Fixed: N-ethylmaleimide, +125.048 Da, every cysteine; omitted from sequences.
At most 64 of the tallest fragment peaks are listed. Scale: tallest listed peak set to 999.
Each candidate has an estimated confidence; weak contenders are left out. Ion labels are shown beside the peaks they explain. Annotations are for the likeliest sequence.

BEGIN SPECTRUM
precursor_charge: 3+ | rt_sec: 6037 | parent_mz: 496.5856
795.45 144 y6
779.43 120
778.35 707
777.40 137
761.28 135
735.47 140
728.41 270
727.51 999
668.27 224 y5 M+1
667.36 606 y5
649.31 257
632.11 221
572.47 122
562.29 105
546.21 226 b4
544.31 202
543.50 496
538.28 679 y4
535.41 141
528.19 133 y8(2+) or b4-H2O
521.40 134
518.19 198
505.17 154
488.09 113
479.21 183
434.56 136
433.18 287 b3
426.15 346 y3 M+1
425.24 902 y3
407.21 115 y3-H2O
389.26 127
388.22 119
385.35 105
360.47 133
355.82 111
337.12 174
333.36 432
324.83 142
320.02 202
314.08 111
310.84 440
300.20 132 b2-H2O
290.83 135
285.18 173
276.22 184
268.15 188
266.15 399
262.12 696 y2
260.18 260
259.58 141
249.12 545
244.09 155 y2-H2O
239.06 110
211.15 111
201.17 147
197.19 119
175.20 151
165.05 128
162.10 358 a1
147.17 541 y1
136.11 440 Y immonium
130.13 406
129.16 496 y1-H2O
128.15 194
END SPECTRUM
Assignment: [+42.0106]-FKDIFQEIYDK - 85%
Molecular formula: C71H102N14O21
Backbone bonds with an ion: 8 of 10
Order not fixed by the main ion series: F1-D3

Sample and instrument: Species in the dataset: Homo sapiens and Mus musculus. In situ TCA precipitation, lysis with NEM thiol blocking, acetone re-precipitation, in-gel trypsin digestion; C18 nanoLC 130-min gradient, Orbitrap Fusion Lumos with FAIMS (-40/-55/-70 V), DDA with HCD and ion-trap MS2. Sample conditions: extract: in-gel tryptic digest. The digesting enzyme was trypsin. Which instrument and fragmentation? Orbitrap Fusion Lumos and HCD. The fragment scans are low resolution (about ±0.5 m/z).